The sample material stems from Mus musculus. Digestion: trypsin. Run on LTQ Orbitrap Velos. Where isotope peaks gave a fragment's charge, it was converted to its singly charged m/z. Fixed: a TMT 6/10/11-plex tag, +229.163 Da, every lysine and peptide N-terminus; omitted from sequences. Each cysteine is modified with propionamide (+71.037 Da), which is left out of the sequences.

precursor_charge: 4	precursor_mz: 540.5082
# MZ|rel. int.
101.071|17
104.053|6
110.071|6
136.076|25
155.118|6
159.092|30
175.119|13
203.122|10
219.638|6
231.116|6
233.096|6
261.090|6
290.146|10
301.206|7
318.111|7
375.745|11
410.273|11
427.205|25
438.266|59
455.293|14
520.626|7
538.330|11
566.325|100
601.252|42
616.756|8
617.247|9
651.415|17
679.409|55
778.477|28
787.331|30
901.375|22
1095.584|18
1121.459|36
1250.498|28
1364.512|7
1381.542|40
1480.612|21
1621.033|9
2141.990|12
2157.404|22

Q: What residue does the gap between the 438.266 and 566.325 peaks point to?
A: The gap amounts to 128.059; the matching residue is glutamine (Q) at residue mass 128.059.

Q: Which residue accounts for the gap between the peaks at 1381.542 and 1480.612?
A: The residue mass of valine (V) is 99.068, which matches the gap of 99.070.

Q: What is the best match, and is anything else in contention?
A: AHQLVMEGYNWCHDR
Estimated confidence: high, 99%

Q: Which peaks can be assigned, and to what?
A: 566.33: b3 | 438.27: b2 | 679.41: b4 | 601.25: y4 | 1381.54: y10 | 1121.46: y8 | 159.09: imm W | 787.33: y5 | 1250.50: y9 | 778.48: b5 | 136.08: imm Y | 427.21: y3 | 901.38: y6 | 1480.61: y11 | 1095.58: b8 | 651.42: a4 | 101.07: imm Q | 175.12: y1 | 410.27: a2 | 538.33: a3 | 203.12: VM-CO internal | 290.15: y2 | 617.25: y9-NH3^2 | 1364.51: y10-NH3 | 318.11: MEG internal | 301.21: b1 | 104.05: imm M | 233.10: ME-CO internal | 219.64: b2^2 | 110.07: imm H | 231.12: VM internal | 261.09: ME internal

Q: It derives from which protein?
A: Serine/threonine-protein phosphatase 2A catalytic subunit alpha isoform (Ppp2ca, P63330), residues 240 to 254; the same sequence is also encoded elsewhere (other genes: 1).

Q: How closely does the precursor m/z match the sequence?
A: The computed m/z is 540.5083; the error is therefore -0.1 ppm.